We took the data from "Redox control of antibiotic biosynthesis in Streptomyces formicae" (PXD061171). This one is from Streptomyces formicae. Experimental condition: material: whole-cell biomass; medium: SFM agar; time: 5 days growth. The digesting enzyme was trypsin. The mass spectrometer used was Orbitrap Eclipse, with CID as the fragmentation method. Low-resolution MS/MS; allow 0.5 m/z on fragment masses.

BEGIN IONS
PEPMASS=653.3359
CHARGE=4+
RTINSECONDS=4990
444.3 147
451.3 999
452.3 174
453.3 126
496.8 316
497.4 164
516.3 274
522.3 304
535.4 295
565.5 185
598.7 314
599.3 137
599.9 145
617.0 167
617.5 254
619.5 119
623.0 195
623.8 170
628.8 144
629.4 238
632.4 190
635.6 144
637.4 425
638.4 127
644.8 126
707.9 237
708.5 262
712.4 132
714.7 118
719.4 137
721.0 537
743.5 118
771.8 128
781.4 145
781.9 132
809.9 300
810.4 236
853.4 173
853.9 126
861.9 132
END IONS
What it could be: {"(tmtpro)-VVESWSGFTDEPTYADAK(tmtpro)": "99%"}
Chemical formula: C106[13C]14H178N22[15N]4O38
Matched intensity: 46%
Protein: ATP synthase gamma chain (atpG, A0A291QG19)
Protein positions: 134-151
Species: Streptomyces formicae
Measured neutral mass: 2609.314 Da
Order not fixed by the main ion series: V1-E3, W5-S6, T9-E11, P12-Y14
Ion assignments: 451.3 y1+, 522.3 y2+, 637.4 y3+, 708.5 y4+, 535.4 y7++, 707.9 y10++, 781.4 y11++, 809.9 y12++, 632.4 b3+, 719.4 b4+, 496.8 b6++, 853.4 y13++ or y5-H2O+, 452.3 y1+ 13C, 638.4 y3+ 13C